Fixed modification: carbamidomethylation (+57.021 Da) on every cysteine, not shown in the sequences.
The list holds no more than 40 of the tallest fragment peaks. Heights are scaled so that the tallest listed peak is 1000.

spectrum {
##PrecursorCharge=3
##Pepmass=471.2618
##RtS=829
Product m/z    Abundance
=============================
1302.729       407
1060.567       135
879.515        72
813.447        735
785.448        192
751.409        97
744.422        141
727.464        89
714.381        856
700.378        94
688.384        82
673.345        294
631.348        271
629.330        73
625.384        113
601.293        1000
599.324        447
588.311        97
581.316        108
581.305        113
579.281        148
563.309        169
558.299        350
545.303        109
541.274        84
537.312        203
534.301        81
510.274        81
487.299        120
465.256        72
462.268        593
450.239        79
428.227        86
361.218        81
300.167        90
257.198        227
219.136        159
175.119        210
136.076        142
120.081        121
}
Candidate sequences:
  ELRSDIVHTVSR, 99%
Theoretical neutral mass: 1410.7579 Da
Precursor mass error: +4.0 ppm
Explained intensity: 51%
Bond coverage: 6 of 11
Observed mass: 1410.764 Da
Residues the ladder does not order: E1-D5, V10-S11
Marked peaks:
y1+: 175.12
y5++: 300.17
y3+: 361.22
y4+: 462.27
prec-H2O+++: 465.26
y5-H2O+: 581.32
y5+: 599.32
b5+: 601.29
b6+: 714.38
a7+: 785.45
b7+: 813.45

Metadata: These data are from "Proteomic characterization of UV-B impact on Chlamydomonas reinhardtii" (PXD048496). Sampled organism(s): Chlamydomonas reinhardtii. Conditions of this sample: material: cells, membrane-enriched pellet; treatment: UV-B; time: 16 h; medium: High Salt Medium. For digestion, trypsin was used. The instrument was Q Exactive HF.